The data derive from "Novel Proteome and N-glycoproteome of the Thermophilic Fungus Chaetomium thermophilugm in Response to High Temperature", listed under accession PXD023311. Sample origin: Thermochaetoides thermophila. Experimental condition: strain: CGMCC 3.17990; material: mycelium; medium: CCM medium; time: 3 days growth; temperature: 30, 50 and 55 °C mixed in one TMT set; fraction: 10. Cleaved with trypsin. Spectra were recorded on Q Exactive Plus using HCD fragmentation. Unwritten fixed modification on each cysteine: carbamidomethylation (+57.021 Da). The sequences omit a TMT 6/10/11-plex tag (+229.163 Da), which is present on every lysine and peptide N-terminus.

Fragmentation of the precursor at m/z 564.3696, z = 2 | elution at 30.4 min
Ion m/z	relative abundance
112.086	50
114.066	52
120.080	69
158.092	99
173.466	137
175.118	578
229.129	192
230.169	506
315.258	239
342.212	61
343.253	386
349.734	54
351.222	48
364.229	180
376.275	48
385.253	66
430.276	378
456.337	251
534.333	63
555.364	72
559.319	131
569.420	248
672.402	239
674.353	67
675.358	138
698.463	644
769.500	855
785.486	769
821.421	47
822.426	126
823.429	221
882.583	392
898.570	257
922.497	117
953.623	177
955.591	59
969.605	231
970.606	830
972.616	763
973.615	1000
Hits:
1. ILIEALAR	99%
PTMs: only the fixed ones
Elemental formula: C49[13C]4H95N12[15N]O13
Theoretical neutral mass: 1126.7277 Da
Cleavages seen: 7 of 7
Source protein: Pyrimidine-specific carbamoyl phosphate synthase-aspartate carbamoyl transferase (CTHT_0032600, G0S583)
Location: 1497-1504
Protein's organism: Chaetomium thermophilum
Measured neutral mass: 1126.725 Da
Order taken from the database: none
Fragment assignments:
112.086: R-NH3 immonium
158.092: y1-NH3
175.118: y1
229.129: y2-NH3
230.169: whole tag
315.258: a1
342.212: y3-NH3
343.253: b1
430.276: y4
456.337: b2
555.364: precursor-H2O^2+
559.319: y5
569.420: b3
672.402: y6
698.463: b4
769.500: b5
785.486: y7
882.583: b6
953.623: b7